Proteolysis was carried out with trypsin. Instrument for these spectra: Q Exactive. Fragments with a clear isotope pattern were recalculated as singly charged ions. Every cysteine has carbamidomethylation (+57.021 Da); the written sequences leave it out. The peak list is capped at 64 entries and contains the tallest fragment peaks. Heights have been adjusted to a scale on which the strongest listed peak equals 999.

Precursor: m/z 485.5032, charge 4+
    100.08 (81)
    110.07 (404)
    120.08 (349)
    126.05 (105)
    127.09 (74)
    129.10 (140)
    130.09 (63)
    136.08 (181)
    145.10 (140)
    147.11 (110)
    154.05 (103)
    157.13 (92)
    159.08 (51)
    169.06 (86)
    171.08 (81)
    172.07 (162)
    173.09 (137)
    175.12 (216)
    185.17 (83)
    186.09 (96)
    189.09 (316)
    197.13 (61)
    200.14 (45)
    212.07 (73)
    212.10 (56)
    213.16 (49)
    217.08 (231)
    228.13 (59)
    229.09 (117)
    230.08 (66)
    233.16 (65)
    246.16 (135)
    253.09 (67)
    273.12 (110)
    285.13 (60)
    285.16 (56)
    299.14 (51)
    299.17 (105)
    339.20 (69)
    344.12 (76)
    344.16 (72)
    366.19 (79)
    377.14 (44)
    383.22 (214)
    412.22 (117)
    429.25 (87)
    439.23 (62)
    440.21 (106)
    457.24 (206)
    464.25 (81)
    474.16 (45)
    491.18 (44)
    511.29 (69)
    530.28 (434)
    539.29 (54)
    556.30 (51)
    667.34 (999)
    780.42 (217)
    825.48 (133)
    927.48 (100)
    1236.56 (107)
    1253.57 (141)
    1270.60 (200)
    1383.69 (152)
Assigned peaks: 175.12 (y1), 246.16 (y2), 383.22 (y3), 530.28 (y4), 667.34 (y5), 780.42 (y6), 927.48 (y7), 464.25 (y7++), 1270.60 (y10), 1383.69 (y11), 173.09 (b2), 344.16 (b4), 457.24 (b5), 556.30 (b6), 366.19 (y3-NH3), 1253.57 (y10-NH3), 212.10 (b3-H2O), 439.23 (b5-H2O), 440.21 (b5-NH3), 539.29 (b6-NH3), 145.10 (a2), 429.25 (a5), 159.08 (int TG), 172.07 (int GN), 185.17 (int LV-CO), 200.14 (int NL-CO), 213.16 (int LV), 228.13 (int NL), 229.09 (int NN), 230.08 (int ND), 273.12 (int TGN), 344.12 (int NND), 377.14 (int NDF), 110.07 (imm. H), 120.08 (imm. F)
Suggested sequence: ATGNLVINNDFIHFHAR 0.99
Formula: C87H131N27O24; Monoisotopic mass: 1937.9860 Da; Mass error: -1.2 ppm; Intensity explained: 66%; Measured neutral mass: 1937.984 Da; Order not shown by the fragments: A1-T2, G3-N4, N8-D10